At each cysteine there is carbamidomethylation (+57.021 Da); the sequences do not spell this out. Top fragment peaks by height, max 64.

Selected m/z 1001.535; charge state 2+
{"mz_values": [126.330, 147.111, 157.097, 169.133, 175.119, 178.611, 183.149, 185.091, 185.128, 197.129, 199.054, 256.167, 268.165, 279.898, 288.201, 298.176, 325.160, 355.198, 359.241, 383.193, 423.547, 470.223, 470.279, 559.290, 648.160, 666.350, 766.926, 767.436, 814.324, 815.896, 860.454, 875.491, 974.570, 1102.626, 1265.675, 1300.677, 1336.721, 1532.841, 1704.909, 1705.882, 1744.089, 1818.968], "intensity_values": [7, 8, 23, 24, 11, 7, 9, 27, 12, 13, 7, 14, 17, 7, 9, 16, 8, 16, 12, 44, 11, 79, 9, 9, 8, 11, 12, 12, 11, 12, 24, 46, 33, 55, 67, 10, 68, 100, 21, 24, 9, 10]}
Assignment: SPLGDPVAYQVSNTTIALR (confident)
Modified residues: none; Monoisotopic mass: 2001.0531 Da; Intensity explained: 78%; Cleavages seen: 12 of 18
Matched peaks: y1 +R at 175.119, y2 +L at 288.201, y3 +A at 359.241, y8 at 875.491, y9 +V at 974.570, y10 +Q at 1102.626, y11 +Y at 1265.675, y12 +A at 1336.721, y14 +PV at 1532.841, y14²⁺ at 766.926, y16 +GD at 1704.909, b2 +SP at 185.091, b3 +L at 298.176, b4 +G at 355.198, b5 +D at 470.223, b7 +PV at 666.350, a2 at 157.097, int. PV-CO at 169.133, int. IA at 185.128, int. PV at 197.129, int. PLG at 268.165, int. PLGD at 383.193, int. PVAYQ at 559.290

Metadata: Protease for the digest: trypsin. Tandem mass spectra were obtained on Q Exactive HF by means of HCD fragmentation.